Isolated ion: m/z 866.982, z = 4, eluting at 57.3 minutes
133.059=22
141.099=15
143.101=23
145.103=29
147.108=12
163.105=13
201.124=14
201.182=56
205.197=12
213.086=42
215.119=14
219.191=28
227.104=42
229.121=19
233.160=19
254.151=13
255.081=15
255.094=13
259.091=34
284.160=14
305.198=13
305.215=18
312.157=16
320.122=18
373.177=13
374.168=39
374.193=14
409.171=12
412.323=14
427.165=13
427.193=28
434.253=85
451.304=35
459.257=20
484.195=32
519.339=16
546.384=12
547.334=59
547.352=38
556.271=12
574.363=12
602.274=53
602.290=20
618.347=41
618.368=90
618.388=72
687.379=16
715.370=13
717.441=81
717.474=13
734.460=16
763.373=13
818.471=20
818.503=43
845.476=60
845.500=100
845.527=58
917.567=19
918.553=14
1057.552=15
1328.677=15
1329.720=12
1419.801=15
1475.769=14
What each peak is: 133.06 is y1+, 229.12 is y2-NH3+, 320.12 is internal DGF, 374.17 is internal PEF, 434.25 is b1+, 519.34 is a2+, 547.33 is b2+, 602.27 is internal PEFID, 618.37 is b3+, 717.44 is b4+, 845.50 is b5+, 1328.68 is b10+, 1475.77 is b11+
Putative IDs:
1. (+304.21)-ELAVQPDVDGFLVGGASLK(+304.21)PEFIDIIN (0.90)
PTMs: an iTRAQ 8-plex tag on the N-terminus and an iTRAQ 8-plex tag on K19
Molecular formula: C145[13C]14H254N36[15N]2O47
Monoisotopic mass: 3463.9064 Da
Share of listed intensity explained: 34%
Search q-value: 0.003
Protein: Triosephosphate isomerase (Ahy_A08g039181, A0A445BVJ1)
Species: Arachis hypogaea
Neutral mass: 3463.899 Da
Peptide ends: one end was not made by the enzyme

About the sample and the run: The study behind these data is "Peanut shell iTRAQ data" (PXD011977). Sample species: Arachis hypogaea. Experimental condition: run type: fraction series; material: shell; extract: high-pH reversed-phase peptide fraction; itraq channels: mixed treatment conditions. Proteolysis: trypsin. Acquisition instrument: TripleTOF 5600.